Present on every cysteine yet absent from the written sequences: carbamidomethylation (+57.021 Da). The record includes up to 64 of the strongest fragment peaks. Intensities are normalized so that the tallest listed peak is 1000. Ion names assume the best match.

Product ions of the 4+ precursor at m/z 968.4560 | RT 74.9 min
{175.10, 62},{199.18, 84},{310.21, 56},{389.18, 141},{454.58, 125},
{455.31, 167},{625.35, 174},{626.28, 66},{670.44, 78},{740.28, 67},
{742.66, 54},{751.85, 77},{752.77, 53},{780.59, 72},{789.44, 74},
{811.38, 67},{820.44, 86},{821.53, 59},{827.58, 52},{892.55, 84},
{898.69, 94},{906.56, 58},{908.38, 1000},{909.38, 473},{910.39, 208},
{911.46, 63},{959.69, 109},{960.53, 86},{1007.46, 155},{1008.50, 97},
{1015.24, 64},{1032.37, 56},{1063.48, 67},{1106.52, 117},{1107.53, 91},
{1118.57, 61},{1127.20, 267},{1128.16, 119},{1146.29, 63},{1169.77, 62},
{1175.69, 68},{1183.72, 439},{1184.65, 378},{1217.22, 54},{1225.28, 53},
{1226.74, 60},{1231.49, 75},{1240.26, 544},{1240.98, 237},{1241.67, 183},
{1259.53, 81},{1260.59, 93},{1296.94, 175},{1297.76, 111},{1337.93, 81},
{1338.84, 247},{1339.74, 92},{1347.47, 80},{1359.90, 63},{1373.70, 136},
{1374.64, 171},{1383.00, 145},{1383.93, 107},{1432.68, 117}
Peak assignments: 175.10 -> y1 +R, 625.35 -> y5, 740.28 -> y6 +D, 811.38 -> y7 +A, 908.38 -> y8 +P, 1007.46 -> y9 +V, 1106.52 -> y10 +V, 1127.20 -> y21^2+, 1259.53 -> b10, 1183.72 -> b20^2+, 1240.98 -> b21^2+ +I, 1296.94 -> b22^2+ +I, 1347.47 -> b23^2+ +T, 898.69 -> b23^3+, 1383.00 -> b24^2+ +A, 1432.68 -> b25^2+ +V, 1260.59 -> y12-18, 1373.70 -> y13-18, 1338.84 -> b23-18^2+, 199.18 -> a2, 626.28 -> y5 isotope, 909.38 -> y8 isotope, 1008.50 -> y9 isotope, 1107.53 -> y10 isotope
Candidates: {"LLEEDDHYMIN[+0.9840]EDQQGGHQLIITAVVPADMGVYR": "30%", "LLEEDDHYMINEDQQ[+0.9840]GGHQLIITAVVPADMGVYR": "15%", "LLEEDDHYMINEDQQGGHQ[+0.9840]LIITAVVPADMGVYR": "15%", "LLEEDDHYMINEDQQGGHQLIITAVVPADMGVYR with an M+1 precursor": "15%"}

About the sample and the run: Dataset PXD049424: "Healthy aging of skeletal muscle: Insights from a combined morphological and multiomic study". Species sampled: Homo sapiens. The sample: material: skeletal muscle biopsy; clinical group: healthy (no neuromuscular disorder); extract: whole tissue protein lysate, tryptic digest. The proteins had been digested by trypsin. The fragmentation method was HCD, and the measurements were made on Orbitrap Fusion Lumos. Fragment masses are of low resolution, good to about 0.5 m/z.